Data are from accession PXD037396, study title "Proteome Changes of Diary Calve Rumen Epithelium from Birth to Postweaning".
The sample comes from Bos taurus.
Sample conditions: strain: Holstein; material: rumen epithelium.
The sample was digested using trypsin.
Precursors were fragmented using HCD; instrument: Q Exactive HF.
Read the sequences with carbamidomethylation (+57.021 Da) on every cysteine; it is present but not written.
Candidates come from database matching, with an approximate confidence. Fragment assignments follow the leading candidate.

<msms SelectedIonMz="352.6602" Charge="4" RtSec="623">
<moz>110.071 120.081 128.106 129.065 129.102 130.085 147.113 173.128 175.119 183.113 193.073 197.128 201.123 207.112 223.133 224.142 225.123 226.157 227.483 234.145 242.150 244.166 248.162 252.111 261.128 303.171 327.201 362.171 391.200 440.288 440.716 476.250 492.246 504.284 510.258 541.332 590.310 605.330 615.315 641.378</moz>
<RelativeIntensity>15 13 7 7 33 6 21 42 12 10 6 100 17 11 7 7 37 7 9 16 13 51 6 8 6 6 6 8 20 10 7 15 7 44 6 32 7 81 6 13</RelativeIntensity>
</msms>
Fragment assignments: 147.113 y1+; 234.145 y2+; 510.258 y4+; 252.111 b2+; 129.102 y1-H2O+; 130.085 y1-NH3+; 492.246 y4-H2O+; 440.716 y7-H2O++; 110.071 immonium H; 120.081 immonium F
Possible identities:
* NHEEEMKEFSK [high, 90%]
PTMs: none
Calculated monoisotopic mass: 1406.6136 Da
Precursor error: -1.4 ppm
Bond coverage: 4 of 10
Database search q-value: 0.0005
From protein: IF rod domain-containing protein (KRT13, A0A3Q1LJB2)
Protein positions: 238-248
Observed mass: 1406.612 Da
Residues whose order the peaks leave open: N1-H2, E3-K7, E8-F9